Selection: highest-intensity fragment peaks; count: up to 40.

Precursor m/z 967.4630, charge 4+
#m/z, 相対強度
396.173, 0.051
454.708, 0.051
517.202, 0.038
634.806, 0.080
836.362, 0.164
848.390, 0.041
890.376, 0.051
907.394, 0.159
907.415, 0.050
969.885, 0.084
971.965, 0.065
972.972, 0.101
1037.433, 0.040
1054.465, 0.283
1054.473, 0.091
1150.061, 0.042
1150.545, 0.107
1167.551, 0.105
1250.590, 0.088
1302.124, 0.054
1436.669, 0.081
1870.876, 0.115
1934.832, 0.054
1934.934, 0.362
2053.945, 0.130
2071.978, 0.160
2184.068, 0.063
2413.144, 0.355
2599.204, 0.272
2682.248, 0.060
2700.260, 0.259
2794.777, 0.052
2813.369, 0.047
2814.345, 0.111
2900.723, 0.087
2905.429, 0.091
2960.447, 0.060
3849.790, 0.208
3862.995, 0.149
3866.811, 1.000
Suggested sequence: AQAHAENNAFITWNDIQAC(cam)VDHVNLVVHEEHER - 0.90
Theoretical neutral mass: 3865.7979 Da | Error: +6.5 ppm | Bond coverage: 10 of 32 | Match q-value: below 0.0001 | Protein: Ras GTPase-activating-like protein IQGAP1 (Iqgap1, Q9JKF1) | Protein's organism: Mus musculus | Observed mass: 3865.823 Da
Annotated peaks:
971.965	y(16)++
2184.068	y(18)
1150.061	y(19)++
2413.144	y(20)
2599.204	y(21)
2700.260	y(22)
2813.369	y(23)
2960.447	y(24)
836.362	b(8)
907.394	b(9)
1054.473	b(10)
1167.551	b(11)
634.806	b(12)++
907.415	b(24)+++
2053.945	y(17)-NH3
2682.248	y(22)-H2O
890.376	b(9)-NH3
1037.433	b(10)-NH3
1150.545	b(11)-NH3
1250.590	b(12)-H2O
1436.669	b(13)-H2O
3866.811	parent
517.202	internal TWND

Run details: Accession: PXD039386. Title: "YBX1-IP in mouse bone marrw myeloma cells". Source species: Mus musculus. Sample details: material: bone marrow myeloma cells; treatment: immunoprecipitation with anti-YBX1 antibody; extract: YBX1 immunoprecipitate, in-gel trypsin digest. enzyme=trypsin. The mass spectrometer used was Q Exactive HF, with CID as the fragmentation method.